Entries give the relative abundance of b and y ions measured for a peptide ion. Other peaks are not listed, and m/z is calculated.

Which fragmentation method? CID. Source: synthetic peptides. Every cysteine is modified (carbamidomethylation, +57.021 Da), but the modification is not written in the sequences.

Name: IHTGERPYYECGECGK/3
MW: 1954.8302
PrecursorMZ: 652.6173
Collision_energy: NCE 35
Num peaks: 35
204.134 1 y2
205.113 1 b4²⁺
251.150 12 b2
275.618 1 y5²⁺
347.685 1 b6²⁺
352.198 1 b3
355.633 1 y6²⁺
364.165 3 y3
396.212 1 b7²⁺
409.219 1 b4
477.743 1 b8²⁺
493.208 1 y4
501.686 1 y8²⁺
538.262 1 b5
550.229 2 y5
559.275 2 b9²⁺
583.218 1 y9²⁺
623.796 2 b10²⁺
631.744 8 y10²⁺
703.812 1 b11²⁺
710.260 5 y6
774.316 1 y12²⁺
796.844 2 b13²⁺
802.827 29 y13²⁺
839.302 1 y7
853.351 100 y14²⁺
876.859 1 b14²⁺
921.880 1 y15²⁺
954.479 1 b8
1002.366 1 y8
1117.542 1 b9
1165.429 1 y9
1246.585 1 b10
1262.482 1 y10
1463.637 1 b12

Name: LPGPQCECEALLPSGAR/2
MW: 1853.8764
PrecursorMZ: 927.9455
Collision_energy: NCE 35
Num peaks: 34
268.166 1 b3
303.178 1 y3
365.218 1 b4
390.210 2 y4
457.259 1 y9²⁺
487.262 86 y5
493.277 2 b5
537.274 1 y10²⁺
600.346 32 y6
653.308 1 b6
713.430 12 y7
745.840 1 y13²⁺
782.350 4 b7
784.468 12 y8
794.366 17 y14²⁺
822.877 15 y15²⁺
871.403 100 y16²⁺
913.510 6 y9
942.381 1 b8
1071.423 5 b9
1073.541 13 y10
1142.460 10 b10
1202.583 8 y11
1255.545 21 b11
1362.614 11 y12
1368.629 24 b12
1465.681 1 b13
1490.673 1 y13
1552.713 1 b14
1587.725 2 y14
1609.735 1 b15
1644.747 8 y15
1680.772 1 b16
1741.800 1 y16

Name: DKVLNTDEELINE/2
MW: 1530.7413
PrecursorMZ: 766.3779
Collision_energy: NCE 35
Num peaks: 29
244.129 3 b2
262.103 25 y2
336.190 1 b6²⁺
343.198 2 b3
375.187 9 y3
456.282 12 b4
458.225 1 b8²⁺
488.271 7 y4
522.746 1 b9²⁺
570.325 10 b5
579.288 6 b10²⁺
617.314 4 y5
635.830 14 b11²⁺
671.372 6 b6
692.851 36 b12²⁺
708.864 1 y12²⁺
746.357 3 y6
786.399 5 b7
861.384 3 y7
915.442 8 b8
962.431 7 y8
1044.484 15 b9
1076.474 14 y9
1157.568 38 b10
1189.558 4 y10
1270.652 100 b11
1288.627 4 y11
1384.695 2 b12
1416.722 1 y12